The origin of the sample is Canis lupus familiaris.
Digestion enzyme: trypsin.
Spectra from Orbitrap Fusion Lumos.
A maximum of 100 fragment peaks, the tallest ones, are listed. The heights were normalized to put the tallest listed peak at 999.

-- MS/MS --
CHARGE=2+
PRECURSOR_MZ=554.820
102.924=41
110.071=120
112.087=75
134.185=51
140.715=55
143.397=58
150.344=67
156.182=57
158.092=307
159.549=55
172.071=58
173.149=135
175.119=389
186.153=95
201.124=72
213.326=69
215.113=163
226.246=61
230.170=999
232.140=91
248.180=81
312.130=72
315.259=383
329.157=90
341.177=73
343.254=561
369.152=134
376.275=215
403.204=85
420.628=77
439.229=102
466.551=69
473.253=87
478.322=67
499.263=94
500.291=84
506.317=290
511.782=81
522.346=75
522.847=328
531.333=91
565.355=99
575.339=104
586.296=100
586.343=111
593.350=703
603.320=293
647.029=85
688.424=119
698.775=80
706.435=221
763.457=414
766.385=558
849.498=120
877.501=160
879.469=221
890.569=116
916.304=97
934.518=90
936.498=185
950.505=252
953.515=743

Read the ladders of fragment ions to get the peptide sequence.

The precursor ion at m/z 554.820 carries charge 2+, so its neutral mass is 1107.625 Da.

y ions, from the C-terminus, starting at water plus a proton (19.018):
y1 175.119: +156.101 = R
y2 232.140: +57.021 = G
y4 403.204: +171.064 = a gap that could be G + N
y6 603.320: +200.116 = a gap that could be L/I + S, or T + V
y7 766.385: +163.065 = Y
Gap from the last y ion to MH+: 342.25 = L/I with the terminal +229.16

b ladder (N-terminus first), start = proton (1.007):
b1 343.254: +342.247 = L/I with the terminal +229.16
b2 506.317: +163.063 = Y
b3 593.350: +87.033 = S
b4 706.435: +113.085 = L/I
b5 763.457: +57.022 = G
b6 877.501: +114.044 = N
b7 934.518: +57.017 = G
Last b ion to whole peptide (MH+, less water): 156.10 = R

The peptide comes out as [TMT6plex]-LYSLGNGR, calculated mass 1107.624 Da. Note that the steps do not separate L from I.

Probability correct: 0.99
Fragment matches: {"imm(R-NH3)": 112.087, "y1-NH3": 158.092, "internal GN": 172.071, "y1": 175.119, "internal SL": 201.124, "y2-NH3": 215.113, "intact tag": 230.170, "y2": 232.140, "a1": 315.259, "y3-NH3": 329.157, "b1": 343.254, "y4": 403.204, "a2": 478.322, "y5-NH3": 499.263, "b2": 506.317, "a3": 565.355, "b3-H2O": 575.339, "y6-NH3": 586.296, "b3": 593.350, "y6": 603.320, "b4-H2O": 688.424, "b4": 706.435, "b5": 763.457, "y7": 766.385, "a6": 849.498, "b6": 877.501, "b7": 934.518}